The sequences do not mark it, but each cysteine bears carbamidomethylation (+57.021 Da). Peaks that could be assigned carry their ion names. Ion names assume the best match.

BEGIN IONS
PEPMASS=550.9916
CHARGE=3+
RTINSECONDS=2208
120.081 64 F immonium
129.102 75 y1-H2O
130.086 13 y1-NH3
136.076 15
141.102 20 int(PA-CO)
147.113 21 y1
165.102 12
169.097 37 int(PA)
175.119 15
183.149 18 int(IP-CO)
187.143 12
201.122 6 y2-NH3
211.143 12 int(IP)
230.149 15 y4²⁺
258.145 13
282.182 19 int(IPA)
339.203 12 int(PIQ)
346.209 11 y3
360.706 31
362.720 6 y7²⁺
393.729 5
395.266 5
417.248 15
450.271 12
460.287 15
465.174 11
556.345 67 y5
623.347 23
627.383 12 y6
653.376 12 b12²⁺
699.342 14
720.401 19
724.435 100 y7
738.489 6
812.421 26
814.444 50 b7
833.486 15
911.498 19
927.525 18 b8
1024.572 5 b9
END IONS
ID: KPKDPTFIPAPIQAK (99%)
Chemical formula: C78H127N19O20; Monoisotopic mass: 1649.9505 Da; Bonds covered: 7 of 14; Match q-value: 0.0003; From protein: Angiotensinogen (AGT, P01019); Protein's organism: Homo sapiens; Neutral mass: 1649.953 Da; Cleavage: one end was not made by the enzyme

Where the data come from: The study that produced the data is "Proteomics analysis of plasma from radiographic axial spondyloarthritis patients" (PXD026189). The sample is from Homo sapiens. Protease: trypsin. The instrument was Q Exactive HF.